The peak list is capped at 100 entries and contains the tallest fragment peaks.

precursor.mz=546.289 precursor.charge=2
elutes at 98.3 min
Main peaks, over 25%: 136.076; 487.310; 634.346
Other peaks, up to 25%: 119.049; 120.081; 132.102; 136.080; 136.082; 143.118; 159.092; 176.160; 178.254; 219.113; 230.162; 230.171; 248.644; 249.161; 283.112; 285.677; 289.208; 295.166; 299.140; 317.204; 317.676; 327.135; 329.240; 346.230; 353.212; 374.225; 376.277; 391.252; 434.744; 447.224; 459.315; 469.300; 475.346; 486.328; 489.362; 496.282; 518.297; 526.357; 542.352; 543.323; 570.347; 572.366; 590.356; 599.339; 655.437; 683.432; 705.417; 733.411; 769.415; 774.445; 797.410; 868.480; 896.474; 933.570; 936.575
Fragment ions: 132.10 (y1), 295.17 (y2), 317.20 (b1), 374.23 (b2), 487.31 (b3), 634.35 (b4), 797.41 (b5), 469.30 (b3-H2O), 570.35 (b4-CH4SO), 733.41 (b5-CH4SO), 896.47 (b6-CH4SO), 289.21 (a1), 346.23 (a2), 459.32 (a3), 769.42 (a5), 299.14 (internal YY-CO), 327.14 (internal YY), 136.08 (imm(Y)), 230.17 (cleaved tag)
Candidate peptides:
  [TMT6plex]-SGIM[Oxidation]YYI, probability 99%
Elemental formula: C48[13C]4H79N8[15N]O14S | Intensity explained: 74% | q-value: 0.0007 | Protein: Transcriptional regulator, BadM/Rrf2 family (Dhaf_1145, B8G0Y9) | Residues: 141-147 | Protein's organism: Desulfitobacterium hafniense | Neutral mass: 1090.563 Da | Stretches of unproven order: none

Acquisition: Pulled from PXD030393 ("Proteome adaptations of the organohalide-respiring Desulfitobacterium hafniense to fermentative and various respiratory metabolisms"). Taxon: Desulfitobacterium hafniense DCB-2. Experimental condition: strain: DCB-2; material: cells; extract: OFF-Gel peptide fraction; fraction: 06. Protease: trypsin. The instrument was Orbitrap Fusion Lumos, and the fragmentation method was HCD.